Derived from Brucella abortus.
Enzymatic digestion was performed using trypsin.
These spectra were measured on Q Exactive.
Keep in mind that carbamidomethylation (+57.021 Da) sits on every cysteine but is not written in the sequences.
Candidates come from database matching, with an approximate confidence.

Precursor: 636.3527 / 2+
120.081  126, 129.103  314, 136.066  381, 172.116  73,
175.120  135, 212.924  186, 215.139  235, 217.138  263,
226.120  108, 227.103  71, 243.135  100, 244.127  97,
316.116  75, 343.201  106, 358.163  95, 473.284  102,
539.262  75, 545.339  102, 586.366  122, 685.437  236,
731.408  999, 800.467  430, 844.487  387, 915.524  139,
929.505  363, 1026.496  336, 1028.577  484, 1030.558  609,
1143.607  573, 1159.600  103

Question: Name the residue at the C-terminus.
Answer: Arginine [R].

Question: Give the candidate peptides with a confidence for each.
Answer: KDVEDVLAAVGR
Assignment confidence: 0.99

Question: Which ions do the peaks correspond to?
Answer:
1143.607	y11
1028.577	y10
800.467	y8
929.505	y9
685.437	y7
175.120	y1
586.366	y6
226.120	b2-H2O
343.201	b3
473.284	y5
244.127	b2
227.103	b2-NH3

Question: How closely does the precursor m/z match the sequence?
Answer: Theory gives m/z 636.3513; the error is then +2.1 ppm.

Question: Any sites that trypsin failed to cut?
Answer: Missed sites: 1, after K1.